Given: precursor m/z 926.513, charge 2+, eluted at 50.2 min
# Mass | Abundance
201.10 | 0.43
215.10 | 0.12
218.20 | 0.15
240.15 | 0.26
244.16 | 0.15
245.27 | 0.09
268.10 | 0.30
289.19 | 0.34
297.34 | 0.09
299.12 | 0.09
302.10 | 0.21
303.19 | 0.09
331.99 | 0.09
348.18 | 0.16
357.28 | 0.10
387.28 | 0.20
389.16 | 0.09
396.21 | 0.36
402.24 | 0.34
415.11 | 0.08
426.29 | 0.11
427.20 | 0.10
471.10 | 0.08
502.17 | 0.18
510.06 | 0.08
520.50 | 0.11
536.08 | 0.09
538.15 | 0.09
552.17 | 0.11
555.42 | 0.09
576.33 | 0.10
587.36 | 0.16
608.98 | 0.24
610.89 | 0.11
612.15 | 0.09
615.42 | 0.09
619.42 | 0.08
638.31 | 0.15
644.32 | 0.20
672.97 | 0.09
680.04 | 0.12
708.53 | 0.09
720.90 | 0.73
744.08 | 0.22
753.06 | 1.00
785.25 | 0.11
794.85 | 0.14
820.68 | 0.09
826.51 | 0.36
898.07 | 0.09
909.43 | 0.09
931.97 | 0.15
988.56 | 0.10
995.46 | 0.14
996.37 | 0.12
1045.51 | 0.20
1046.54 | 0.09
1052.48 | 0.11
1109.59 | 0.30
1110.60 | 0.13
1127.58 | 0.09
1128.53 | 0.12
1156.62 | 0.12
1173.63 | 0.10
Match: SIFPGIQGGPLM[Oxidation]HVIAAK 99%
Modifications: oxidation on M12 | Calculated monoisotopic mass: 1851.0077 Da | Bond coverage: 11 of 17 | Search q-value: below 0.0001 | Source protein: Serine hydroxymethyltransferase (glyA, P39148) | Order not fixed by the main ion series: S1-I2, P4-G5, P10-M12, H13-V14, A17-K18
Annotation: b2 (201.10), y2 (218.20), y3 (289.19), b3 (348.18), y4 (402.24), b5 (502.17), y11^2+ (555.42), a6 (587.36), b6 (615.42), y12^2+ (619.42), y6 (638.31), y15^2+ (753.06), y16^2+ (826.51), y9 (995.46), y10 (1052.48), y11 (1109.59), y11 M+1 (1110.60)

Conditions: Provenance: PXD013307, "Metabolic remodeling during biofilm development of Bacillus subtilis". The sample was obtained from Bacillus subtilis subsp. subtilis NCIB 3610 = ATCC 6051 = DSM 10. Sample details: strain: NCIB 3610; material: pellicle biofilm cells; time: 32 h. Digest: trypsin. Fragmentation was done with HCD. Fragment m/z values are accurate only to about 0.5.